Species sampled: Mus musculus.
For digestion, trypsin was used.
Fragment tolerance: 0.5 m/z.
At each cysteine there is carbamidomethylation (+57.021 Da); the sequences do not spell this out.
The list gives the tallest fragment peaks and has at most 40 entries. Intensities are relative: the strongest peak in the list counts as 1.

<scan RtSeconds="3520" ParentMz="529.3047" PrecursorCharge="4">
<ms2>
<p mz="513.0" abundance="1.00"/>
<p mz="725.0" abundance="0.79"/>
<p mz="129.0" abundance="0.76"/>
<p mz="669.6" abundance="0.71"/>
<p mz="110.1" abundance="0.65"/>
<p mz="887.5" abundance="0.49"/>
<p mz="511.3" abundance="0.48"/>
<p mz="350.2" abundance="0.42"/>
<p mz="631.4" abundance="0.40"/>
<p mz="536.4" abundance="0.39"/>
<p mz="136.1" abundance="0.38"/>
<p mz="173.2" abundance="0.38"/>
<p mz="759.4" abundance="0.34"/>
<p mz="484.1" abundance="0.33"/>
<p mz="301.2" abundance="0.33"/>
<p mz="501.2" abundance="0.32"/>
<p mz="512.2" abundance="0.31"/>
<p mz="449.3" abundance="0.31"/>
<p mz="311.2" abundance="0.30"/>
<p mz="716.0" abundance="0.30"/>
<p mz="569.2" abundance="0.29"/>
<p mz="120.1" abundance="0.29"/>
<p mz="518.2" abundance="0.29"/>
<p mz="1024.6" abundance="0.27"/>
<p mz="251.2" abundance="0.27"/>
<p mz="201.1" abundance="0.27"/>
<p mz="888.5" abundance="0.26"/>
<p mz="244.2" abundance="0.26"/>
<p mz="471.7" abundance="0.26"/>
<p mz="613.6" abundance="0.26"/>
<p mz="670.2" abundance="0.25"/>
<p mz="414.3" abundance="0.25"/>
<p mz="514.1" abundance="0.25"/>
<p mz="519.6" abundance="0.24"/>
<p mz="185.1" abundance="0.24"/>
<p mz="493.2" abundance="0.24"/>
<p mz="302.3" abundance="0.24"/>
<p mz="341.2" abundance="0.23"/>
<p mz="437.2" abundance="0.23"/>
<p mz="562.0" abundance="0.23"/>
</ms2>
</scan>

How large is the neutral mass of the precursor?
Neutral mass = 4 × (m/z − 1.00728) = 2113.190 Da.

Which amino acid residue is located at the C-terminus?
K (lysine).

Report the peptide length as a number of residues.
19 residues.

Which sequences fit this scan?
* VLHVSLQSLLHKEESLGPK - 0.99

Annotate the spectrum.
y2 (244.2) | y3 (301.2) | y4 (414.3) | y5 (501.2) | y5^2+ (251.2) | y7 (759.4) | y8 (887.5) | y9 (1024.6) | y9^2+ (513.0) | y10^2+ (569.2) | y12^2+ (669.6) | b3 (350.2) | b4 (449.3) | b5 (536.4) | y1-H2O (129.0) | b5-H2O (518.2) | b6-H2O (631.4) | a2 (185.1) | immonium H (110.1) | y8 isotope (888.5)

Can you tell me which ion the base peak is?
Ion: y9^2+. m/z: 513.0. Corresponds to the last 9 residues (HKEESLGPK), charge 2+.

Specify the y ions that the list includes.
y2, y3, y4, y5, y7, y8, y9, y10 and y12.